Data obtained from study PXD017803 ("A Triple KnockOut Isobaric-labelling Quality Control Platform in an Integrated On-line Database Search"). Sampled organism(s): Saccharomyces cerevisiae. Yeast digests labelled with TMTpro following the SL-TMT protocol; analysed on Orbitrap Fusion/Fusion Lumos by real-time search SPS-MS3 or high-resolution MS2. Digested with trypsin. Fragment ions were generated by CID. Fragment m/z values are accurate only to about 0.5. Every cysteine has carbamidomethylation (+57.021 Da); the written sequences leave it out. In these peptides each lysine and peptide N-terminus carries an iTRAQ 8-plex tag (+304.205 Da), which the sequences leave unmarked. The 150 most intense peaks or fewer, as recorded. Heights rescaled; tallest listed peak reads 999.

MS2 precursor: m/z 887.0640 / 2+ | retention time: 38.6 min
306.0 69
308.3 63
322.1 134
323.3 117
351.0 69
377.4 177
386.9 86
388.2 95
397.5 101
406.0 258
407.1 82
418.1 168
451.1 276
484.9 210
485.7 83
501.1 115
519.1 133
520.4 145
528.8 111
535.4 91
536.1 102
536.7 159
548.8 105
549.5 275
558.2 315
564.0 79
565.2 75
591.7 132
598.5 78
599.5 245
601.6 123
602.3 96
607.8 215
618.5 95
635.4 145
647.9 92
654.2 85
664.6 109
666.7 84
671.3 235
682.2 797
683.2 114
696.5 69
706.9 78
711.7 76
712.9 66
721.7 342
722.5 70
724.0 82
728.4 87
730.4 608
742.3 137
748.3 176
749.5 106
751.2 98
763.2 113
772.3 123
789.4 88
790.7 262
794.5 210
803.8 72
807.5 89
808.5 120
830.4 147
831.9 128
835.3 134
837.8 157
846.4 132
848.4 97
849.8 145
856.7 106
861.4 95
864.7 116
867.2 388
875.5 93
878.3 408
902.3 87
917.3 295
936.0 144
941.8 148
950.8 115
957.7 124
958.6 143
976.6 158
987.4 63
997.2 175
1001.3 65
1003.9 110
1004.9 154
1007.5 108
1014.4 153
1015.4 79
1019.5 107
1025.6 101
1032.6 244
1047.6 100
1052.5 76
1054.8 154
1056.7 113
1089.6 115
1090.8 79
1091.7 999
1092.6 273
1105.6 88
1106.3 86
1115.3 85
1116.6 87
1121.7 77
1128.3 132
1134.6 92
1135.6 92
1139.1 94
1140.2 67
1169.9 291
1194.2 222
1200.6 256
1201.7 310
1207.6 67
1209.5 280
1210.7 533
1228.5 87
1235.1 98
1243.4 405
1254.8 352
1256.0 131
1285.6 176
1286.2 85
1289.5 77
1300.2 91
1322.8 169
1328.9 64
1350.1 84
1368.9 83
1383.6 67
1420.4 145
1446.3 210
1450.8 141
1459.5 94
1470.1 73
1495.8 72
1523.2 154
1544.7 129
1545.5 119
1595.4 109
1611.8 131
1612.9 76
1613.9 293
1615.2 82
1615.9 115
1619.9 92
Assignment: TIYPVFLALK
Posterior probability: 99%
Modifications: only the fixed ones; Elemental formula: C73[13C]14H141N17[15N]2O19; Calculated monoisotopic mass: 1772.1062 Da; Precursor mass error: +4.1 ppm; Explained intensity: 23%; Backbone bonds with an ion: 7 of 9; Protein's organism: Saccharomyces cerevisiae; Measured neutral mass: 1772.113 Da
Annotation:
* 406.0 = b1+
* 407.1 = b1+ iso1
* 451.1 = y1+
* 501.1 = b2-H2O+
* 519.1 = b2+
* 564.0 = y2+
* 635.4 = y3+
* 654.2 = a3+
* 682.2 = b3+
* 683.2 = b3+ iso1
* 730.4 = y4-H2O+
* 748.3 = y4+
* 751.2 = a4+
* 1007.5 = b6-H2O+
* 1091.7 = y7+
* 1092.6 = y7+ iso1
* 1209.5 = b8+
* 1254.8 = y8+
* 1256.0 = y8+ iso1
* 1322.8 = b9+